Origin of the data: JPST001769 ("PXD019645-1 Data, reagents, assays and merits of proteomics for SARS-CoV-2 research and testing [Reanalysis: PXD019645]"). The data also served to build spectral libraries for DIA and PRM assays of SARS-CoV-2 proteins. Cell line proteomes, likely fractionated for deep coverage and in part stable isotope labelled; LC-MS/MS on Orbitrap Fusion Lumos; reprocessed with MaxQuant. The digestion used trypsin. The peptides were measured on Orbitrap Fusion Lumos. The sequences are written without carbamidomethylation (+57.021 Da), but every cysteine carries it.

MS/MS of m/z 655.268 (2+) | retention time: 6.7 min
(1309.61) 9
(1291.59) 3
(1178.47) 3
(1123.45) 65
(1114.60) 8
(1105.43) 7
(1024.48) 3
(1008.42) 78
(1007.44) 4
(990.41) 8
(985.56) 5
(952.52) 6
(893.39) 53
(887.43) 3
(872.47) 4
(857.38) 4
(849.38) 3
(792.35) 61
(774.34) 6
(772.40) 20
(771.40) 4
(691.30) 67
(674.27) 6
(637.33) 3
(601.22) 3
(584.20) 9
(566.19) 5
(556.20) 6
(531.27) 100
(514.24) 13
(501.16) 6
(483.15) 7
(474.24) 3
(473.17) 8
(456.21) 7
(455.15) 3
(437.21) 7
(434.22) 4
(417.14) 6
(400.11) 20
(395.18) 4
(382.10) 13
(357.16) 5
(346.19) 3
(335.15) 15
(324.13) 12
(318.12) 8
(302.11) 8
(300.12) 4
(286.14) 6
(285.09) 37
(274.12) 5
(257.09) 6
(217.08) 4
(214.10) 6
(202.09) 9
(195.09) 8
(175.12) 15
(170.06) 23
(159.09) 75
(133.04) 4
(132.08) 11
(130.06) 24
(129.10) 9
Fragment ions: 175.12 y1 +R; 335.15 y2 +C; 434.22 y3 +V; 531.27 y4 +P; 691.30 y5 +C; 792.35 y6 +T; 893.39 y7 +T; 1008.42 y8 +D; 1123.45 y9 +D; 302.11 b2 +WD; 417.14 b3 +D; 318.12 y2-NH3; 514.24 y4-NH3; 674.27 y5-NH3; 774.34 y6-H2O; 990.41 y8-H2O; 1105.43 y9-H2O; 601.22 b5-H2O; 274.12 a2; 217.08 int(DT); 357.16 int(CPV); 133.04 C(cam) immonium; 159.09 W immonium
Hits: {"WDDTTCPVCR": "99%"}
Mods: only the fixed ones
Calculated monoisotopic mass: 1308.5227 Da
Backbone bonds with an ion: 9 of 9
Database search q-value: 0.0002
Observed mass: 1308.521 Da
Stretches of unproven order: none